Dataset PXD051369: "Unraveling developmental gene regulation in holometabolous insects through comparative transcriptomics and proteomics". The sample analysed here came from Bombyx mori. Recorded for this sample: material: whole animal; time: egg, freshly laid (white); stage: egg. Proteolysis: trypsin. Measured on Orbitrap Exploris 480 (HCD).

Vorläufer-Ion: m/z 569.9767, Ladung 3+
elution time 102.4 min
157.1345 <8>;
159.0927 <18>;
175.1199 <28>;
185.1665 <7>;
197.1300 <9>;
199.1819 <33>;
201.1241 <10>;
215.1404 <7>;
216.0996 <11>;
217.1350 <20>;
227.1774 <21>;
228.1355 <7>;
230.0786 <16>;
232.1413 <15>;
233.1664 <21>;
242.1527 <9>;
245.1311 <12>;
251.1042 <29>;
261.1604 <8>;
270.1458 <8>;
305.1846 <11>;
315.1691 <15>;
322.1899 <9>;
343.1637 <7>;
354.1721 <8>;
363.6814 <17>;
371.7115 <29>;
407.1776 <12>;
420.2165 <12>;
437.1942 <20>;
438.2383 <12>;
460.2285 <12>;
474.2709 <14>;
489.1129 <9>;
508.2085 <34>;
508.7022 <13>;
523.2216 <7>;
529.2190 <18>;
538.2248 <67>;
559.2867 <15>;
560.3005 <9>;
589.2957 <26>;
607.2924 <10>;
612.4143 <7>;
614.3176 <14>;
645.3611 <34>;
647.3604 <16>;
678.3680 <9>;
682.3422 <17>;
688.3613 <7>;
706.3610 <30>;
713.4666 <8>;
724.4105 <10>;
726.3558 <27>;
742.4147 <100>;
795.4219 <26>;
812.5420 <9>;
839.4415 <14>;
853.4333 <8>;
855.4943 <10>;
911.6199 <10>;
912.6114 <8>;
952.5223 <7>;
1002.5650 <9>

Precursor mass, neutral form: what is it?
It is 1706.908 Da, since (m/z − 1.00728) × 3 gives that value.

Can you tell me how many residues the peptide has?
A total of 15 residues.

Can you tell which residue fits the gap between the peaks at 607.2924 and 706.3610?
The peaks are 99.0686 apart, matching valine (V) with residue mass 99.0684.

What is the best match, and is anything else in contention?
FPFSQVFLPPKDTGK (prob. 99%)

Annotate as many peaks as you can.
742.4147: y7+
645.3611: y6+
706.3610: b6+
371.7115: y7++
217.1350: a2+
315.1691: internal SQV
245.1311: b2+
438.2383: internal PPKD
420.2165: y4+
305.1846: y3+
855.4943: y8+
724.4105: y7-H2O+
607.2924: b5+
1002.5650: y9+
678.3680: a6+
853.4333: b7+
Apparently also in the isolation window: KQELEELLHDLEGR, charge 3, m/z 570.30; its peaks: y1+ 175.1199, y2+ 232.1413, y4+ 474.2709, y5+ 589.2957, y6+ 726.3558, y7+ 839.4415, y8+ 952.5223